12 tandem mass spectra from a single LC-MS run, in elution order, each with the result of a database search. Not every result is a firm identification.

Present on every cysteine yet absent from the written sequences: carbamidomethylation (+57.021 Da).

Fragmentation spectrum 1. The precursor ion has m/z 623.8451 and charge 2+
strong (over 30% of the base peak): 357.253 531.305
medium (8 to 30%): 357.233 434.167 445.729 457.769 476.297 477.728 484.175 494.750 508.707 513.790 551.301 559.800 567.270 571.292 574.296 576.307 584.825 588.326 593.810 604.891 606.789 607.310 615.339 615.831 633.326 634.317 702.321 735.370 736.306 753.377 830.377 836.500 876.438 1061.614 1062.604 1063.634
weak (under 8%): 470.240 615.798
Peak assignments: y3 +PIK (357.253), y7 (836.500), y9 +PQ (1061.614), y9 2+ (531.305), y10 2+ +N (588.326), b7 (753.377), b8 2+ +H (445.729), y4-H2O (476.297), b7-H2O (735.370), prec-NH3 2+ (615.339)
Matches: {"ANPQDKVHPIK": 0.98}
Calculated mass: 1245.6830 Da | Share of listed intensity explained: 44%

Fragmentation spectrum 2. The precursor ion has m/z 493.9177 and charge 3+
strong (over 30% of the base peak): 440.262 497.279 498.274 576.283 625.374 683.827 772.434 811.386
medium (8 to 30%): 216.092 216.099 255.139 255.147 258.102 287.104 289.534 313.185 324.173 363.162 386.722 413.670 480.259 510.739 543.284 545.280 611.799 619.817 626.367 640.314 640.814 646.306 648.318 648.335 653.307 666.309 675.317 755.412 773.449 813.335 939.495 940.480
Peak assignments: y5 (648.335), y6 +Y (811.386), y7 +K (939.495), y9 2+ +PD (576.283), y10 2+ +A (611.799), y11 2+ +G (640.314), y12 2+ +S (683.827), b12 2+ (653.307), y12-NH3 2+ (675.317), y11 2+ M+1 (640.814)
Matches: {"ISGAPDKYESEKR": 0.99}
Calculated mass: 1478.7365 Da | Share of listed intensity explained: 29%
Another precursor seems to contribute: SQFKGPAPR (2+, m/z 494.27): b3 (363.162), y5 (497.279), y6 (625.374), y7 (772.434)

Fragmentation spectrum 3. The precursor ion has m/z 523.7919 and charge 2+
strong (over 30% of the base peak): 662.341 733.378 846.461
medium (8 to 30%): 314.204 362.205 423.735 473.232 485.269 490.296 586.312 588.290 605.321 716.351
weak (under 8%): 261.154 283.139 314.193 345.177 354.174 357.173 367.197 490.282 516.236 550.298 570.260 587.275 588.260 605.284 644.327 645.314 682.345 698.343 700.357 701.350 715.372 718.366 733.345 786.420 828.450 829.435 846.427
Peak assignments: y2 +NK (261.154), y3 +T (362.205), y4 +K (490.296), y5 +D (605.321), y6 +G (662.341), y7 +A (733.378), y7 2+ (367.197), y8 +L (846.461), y8 2+ (423.735), b3 +SIL (314.204), b8 (786.420), y3-NH3 (345.177), y5-NH3 (588.290), y6-H2O (644.327), y6-NH3 (645.314), y7-H2O (715.372), y7-NH3 (716.351), y8-H2O (828.450), y8-NH3 (829.435), LAGD internal (357.173)
Matches: {"SILAGDKTNK": 0.99}
Calculated mass: 1045.5768 Da | Share of listed intensity explained: 77%

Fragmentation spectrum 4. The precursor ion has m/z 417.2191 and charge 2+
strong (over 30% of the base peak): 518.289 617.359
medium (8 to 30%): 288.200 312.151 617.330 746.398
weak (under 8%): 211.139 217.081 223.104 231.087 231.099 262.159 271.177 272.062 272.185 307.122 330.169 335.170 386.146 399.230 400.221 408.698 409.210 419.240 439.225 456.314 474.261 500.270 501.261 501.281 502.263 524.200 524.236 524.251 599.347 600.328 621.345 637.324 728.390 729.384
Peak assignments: y2 +LR (288.200), y4 +TE (518.289), y5 +V (617.359), y6 +E (746.398), b2 +SE (217.081), y2-NH3 (271.177), y3-H2O (399.230), y3-NH3 (400.221), y4-H2O (500.270), y4-NH3 (501.261), y5-H2O (599.347), y5-NH3 (600.328), y6-H2O (728.390), y6-NH3 (729.384), prec-NH3 2+ (408.698)
Matches: {"SEVTELR": 0.75, "other": 0.25}

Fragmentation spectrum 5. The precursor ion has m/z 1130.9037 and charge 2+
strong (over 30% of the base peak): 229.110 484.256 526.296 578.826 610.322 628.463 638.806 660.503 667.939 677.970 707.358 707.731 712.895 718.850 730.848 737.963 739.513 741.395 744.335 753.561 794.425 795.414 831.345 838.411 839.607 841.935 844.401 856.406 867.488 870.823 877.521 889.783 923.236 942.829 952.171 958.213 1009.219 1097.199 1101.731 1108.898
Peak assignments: -
Matches: unknown

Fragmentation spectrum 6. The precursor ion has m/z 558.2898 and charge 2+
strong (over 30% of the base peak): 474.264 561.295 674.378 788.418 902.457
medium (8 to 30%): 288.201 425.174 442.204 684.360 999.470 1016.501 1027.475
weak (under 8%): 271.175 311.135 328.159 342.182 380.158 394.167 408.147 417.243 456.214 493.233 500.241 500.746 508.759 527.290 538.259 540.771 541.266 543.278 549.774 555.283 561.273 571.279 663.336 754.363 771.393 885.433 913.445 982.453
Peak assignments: y2 +LR (288.201), y3 +E (417.243), y4 +G (474.264), y5 +S (561.295), y6 +L (674.378), y7 +N (788.418), y8 +N (902.457), y9 +N (1016.501), y9 2+ (508.759), b3 +VNN (328.159), b4 +N (442.204), b5 +L (555.283), y2-NH3 (271.175), y5-H2O (543.278), y7-NH3 (771.393), y8-NH3 (885.433), y9-NH3 (999.470), y9-NH3 2+ (500.241), b3-NH3 (311.135), b4-NH3 (425.174), b5-NH3 (538.259), a5 (527.290), prec-NH3 2+ (549.774), NNNL internal (456.214), y9-NH3 2+ M+1 (500.746)
Matches: {"VNNNLSGELR": 0.99}
Calculated mass: 1114.5731 Da | Share of listed intensity explained: 78%

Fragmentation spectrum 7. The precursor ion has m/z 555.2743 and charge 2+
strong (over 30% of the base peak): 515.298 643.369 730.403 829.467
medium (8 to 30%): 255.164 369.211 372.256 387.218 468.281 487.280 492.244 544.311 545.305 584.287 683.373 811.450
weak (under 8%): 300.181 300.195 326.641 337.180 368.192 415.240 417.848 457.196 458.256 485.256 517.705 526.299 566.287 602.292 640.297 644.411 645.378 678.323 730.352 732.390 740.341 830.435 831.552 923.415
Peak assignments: y3 +PKK (372.256), y4 +D (487.280), y6 +VG (643.369), y7 +S (730.403), y8 +V (829.467), y8 2+ (415.240), y5-H2O (526.299), y8-H2O (811.450), b4-H3PO4 (369.211), b5-H3PO4 (468.281)
Matches: {"S(+79.97)IVSVGDPKK": 0.90}
Calculated mass: 1108.5529 Da | Share of listed intensity explained: 54%

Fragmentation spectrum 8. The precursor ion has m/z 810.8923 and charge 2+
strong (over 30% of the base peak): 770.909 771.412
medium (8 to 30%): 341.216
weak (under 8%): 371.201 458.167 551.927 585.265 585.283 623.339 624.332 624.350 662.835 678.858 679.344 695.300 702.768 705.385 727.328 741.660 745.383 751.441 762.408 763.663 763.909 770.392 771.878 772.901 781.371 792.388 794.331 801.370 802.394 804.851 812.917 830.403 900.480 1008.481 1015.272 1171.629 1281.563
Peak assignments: y3 +PPK (341.216), y6 +PGQ (623.339), y7 +K (751.441), b7-H3PO4 (900.480), prec-NH3 2+ (802.394)
Matches: {"LS(+79.97)WFQQKPGQPPK": 0.30, "other": 0.70}

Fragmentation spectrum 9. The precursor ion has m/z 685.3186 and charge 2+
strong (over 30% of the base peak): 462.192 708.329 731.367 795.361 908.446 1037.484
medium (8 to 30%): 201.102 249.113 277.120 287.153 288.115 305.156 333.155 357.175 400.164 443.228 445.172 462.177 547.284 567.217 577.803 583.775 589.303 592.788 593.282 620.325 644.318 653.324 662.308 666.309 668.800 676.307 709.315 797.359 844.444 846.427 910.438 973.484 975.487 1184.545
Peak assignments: y6 (708.329), y7 +S (795.361), y8 +I (908.446), y9 +E (1037.484), y10 +F (1184.545), y10 2+ (592.788), b3 +NAF (333.155), b4 +E (462.192), b6 +IS (662.308), y7-CH4SO (731.367), y8-CH4SO (844.444), y9-CH4SO (973.484), y10-H2O 2+ (583.775), b4-NH3 (445.172), a3 (305.156), prec-CH4SO 2+ (653.324), prec-H2O 2+ (676.307)
Matches: {"NAFEISGSM(+15.99)IER": 0.90}
Calculated mass: 1368.6344 Da | Share of listed intensity explained: 67%

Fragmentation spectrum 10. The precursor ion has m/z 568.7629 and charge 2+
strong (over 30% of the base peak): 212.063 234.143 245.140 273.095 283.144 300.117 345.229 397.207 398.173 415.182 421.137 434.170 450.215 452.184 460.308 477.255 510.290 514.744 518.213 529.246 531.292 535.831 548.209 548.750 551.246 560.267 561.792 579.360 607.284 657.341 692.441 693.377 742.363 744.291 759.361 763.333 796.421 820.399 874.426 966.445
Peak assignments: -
Matches: none found

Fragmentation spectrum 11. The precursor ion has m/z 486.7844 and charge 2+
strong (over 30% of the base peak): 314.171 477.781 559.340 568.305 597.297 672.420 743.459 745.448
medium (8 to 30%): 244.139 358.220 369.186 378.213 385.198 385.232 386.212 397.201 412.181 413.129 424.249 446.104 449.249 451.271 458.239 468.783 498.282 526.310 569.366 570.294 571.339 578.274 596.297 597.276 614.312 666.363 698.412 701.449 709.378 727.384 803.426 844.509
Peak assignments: y5 (559.340), y6 +L (672.420), y7 +A (743.459), y8 +T (844.509), b6 (614.312), b7 +L (727.384), b4-NH3 (397.201), b6-H2O (596.297), b6-NH3 (597.297), b7-H2O (709.378), prec-H2O 2+ (477.781), LAE internal (314.171)
Matches: {"QTALAELVK": 0.95}
Calculated mass: 971.5651 Da | Share of listed intensity explained: 48%

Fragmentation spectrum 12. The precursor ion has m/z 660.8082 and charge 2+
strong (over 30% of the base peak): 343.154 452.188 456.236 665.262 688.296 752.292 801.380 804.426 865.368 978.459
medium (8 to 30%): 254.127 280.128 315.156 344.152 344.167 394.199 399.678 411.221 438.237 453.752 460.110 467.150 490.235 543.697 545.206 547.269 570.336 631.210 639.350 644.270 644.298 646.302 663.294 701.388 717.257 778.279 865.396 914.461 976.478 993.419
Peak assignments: -
Matches: unidentified

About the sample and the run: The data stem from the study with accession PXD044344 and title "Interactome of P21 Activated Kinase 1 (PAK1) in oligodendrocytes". The sample analysed here came from Rattus norvegicus. RIPA lysates of primary rat oligodendrocytes (4 days in vitro); anti-PAK1 immunoprecipitation on protein A/G magnetic beads; short SDS-PAGE, in-gel trypsin digestion, C18 StageTips; nanoElute C18 (Aurora 25 cm) on timsTOF Pro, DDA-PASEF. Proteins were subjected to digestion with trypsin. Data were collected on timsTOF Pro.